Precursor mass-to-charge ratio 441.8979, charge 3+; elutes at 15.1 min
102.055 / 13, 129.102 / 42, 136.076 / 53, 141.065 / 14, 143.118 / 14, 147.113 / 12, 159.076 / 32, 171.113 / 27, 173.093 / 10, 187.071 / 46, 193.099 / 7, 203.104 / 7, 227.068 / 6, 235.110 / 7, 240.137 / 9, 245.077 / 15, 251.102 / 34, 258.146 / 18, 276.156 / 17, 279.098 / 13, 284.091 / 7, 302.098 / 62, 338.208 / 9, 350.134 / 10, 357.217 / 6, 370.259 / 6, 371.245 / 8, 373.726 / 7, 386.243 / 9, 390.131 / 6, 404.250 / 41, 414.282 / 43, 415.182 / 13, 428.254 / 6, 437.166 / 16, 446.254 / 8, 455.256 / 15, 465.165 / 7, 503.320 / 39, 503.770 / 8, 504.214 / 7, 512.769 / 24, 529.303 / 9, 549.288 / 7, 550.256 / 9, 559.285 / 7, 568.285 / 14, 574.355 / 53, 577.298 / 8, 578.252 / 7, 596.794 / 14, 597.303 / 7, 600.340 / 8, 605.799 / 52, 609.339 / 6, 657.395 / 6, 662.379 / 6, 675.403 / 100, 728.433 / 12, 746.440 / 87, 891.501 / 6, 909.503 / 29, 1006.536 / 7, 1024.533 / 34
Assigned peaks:
147.11,y1 +K
276.16,y2 +E
404.25,y3 +K
503.32,y4 +V
574.36,y5 +A
675.40,y6 +T
338.21,y6++
746.44,y7 +A
373.73,y7++
909.50,y8 +Y
455.26,y8++
1024.53,y9 +D
512.77,y9++
605.80,y11++ +GE
171.11,b2 +LG
415.18,b4 +ED
578.25,b5 +Y
129.10,y1-H2O
258.15,y2-H2O
386.24,y3-H2O
657.40,y6-H2O
728.43,y7-H2O
891.50,y8-H2O
446.25,y8-H2O++
503.77,y9-H2O++
568.29,y10-H2O++
596.79,y11-H2O++
143.12,a2
159.08,internal GE-CO
173.09,internal AT
187.07,internal GE
227.07,internal ED-H2O
245.08,internal ED
251.10,internal DY-CO
279.10,internal DY
302.10,internal GED
350.13,internal DYA
428.25,internal AVKE
465.17,internal GEDY
102.06,imm. E
136.08,imm. Y
Possible sequences:
1) LGEDYATAVKEK, probability 0.99
Elemental formula: C58H94N14O21; Calculated monoisotopic mass: 1322.6718 Da; Mass error: +0.1 ppm; Intensity explained: 83%; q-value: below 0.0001; Organism: Akkermansia muciniphila; Measured neutral mass: 1322.672 Da

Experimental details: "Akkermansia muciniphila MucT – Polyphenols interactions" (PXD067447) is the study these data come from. This one is from Akkermansia muciniphila ATCC BAA-835. Conditions of this sample: strain: MucT (ATCC BAA-835); material: cells; medium: basal medium; treatment: vehicle control; time: 12 h. The peptides come from proteins digested with trypsin. Fragment spectra were generated by HCD and measured on Orbitrap Exploris 480.